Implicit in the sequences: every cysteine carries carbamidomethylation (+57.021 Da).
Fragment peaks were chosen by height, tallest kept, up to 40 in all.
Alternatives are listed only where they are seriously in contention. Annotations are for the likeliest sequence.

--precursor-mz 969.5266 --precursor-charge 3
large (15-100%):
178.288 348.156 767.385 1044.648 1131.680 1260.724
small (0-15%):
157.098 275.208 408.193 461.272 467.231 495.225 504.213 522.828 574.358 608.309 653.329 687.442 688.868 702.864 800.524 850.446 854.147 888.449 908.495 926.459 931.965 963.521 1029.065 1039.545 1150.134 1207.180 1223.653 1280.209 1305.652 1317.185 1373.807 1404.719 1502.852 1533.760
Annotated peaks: y2 275.208 | y4 461.272 | y5 574.358 | y6 687.442 | y7 800.524 | y9 1044.648 | y9++ 522.828 | y10 1131.680 | y11 1260.724 | y12 1373.807 | y13 1502.852 | y19++ 1029.065 | y21++ 1150.134 | y23++ 1280.209 | b3 348.156 | b4 495.225 | b5 608.309 | b7 850.446 | b12 1305.652 | b12++ 653.329 | b13 1404.719 | b13++ 702.864 | b14 1533.760 | b14++ 767.385 | b16++ 888.449 | b17++ 931.965 | b22++ 1223.653 | a2 157.098 | a4 467.231 | precursor-H2O+++ 963.521 | internal PYF 408.193
Shortlist: {"SPYFINKPETGAVELESPFILLADKK": 0.98}
PTMs: none; Theoretical neutral mass: 2905.5477 Da; Error: +3.5 ppm; Intensity explained: 70%; Cleavages seen: 15 of 25; Organism: Escherichia coli; Precursor neutral mass: 2905.558 Da

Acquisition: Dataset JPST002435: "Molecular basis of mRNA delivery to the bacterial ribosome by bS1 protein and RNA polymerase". Organism: Escherichia coli. Sample conditions: fraction: peptide SEC fraction 6. Proteins were digested with trypsin. Instrument and fragmentation method: Orbitrap Fusion Lumos, HCD.